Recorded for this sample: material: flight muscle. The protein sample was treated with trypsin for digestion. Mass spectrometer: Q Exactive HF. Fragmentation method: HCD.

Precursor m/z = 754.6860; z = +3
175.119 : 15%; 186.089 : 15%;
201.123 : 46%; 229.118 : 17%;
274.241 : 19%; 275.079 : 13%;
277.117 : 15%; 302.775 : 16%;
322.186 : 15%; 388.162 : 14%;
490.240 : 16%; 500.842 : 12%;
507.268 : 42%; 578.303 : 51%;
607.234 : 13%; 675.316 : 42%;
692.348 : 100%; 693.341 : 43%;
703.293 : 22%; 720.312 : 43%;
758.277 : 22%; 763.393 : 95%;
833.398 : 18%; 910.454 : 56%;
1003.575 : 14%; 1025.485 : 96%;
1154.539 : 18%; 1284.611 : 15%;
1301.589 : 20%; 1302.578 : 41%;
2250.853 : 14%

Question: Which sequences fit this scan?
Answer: FGQNC(cam)LIQFEDFANANAFR [0.99]

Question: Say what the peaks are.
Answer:
- y1, 175.12
- internal GQ, 186.09
- internal NC(cam), 275.08
- internal FE, 277.12
- y2, 322.19
- internal NC(cam)L, 388.16
- y4-NH3, 490.24
- y4, 507.27
- y5, 578.30
- b5, 607.23
- y6-NH3, 675.32
- y6, 692.35
- b6-NH3, 703.29
- b6, 720.31
- y7, 763.39
- b7, 833.40
- y8, 910.45
- y9, 1025.49
- y10, 1154.54
- y11, 1301.59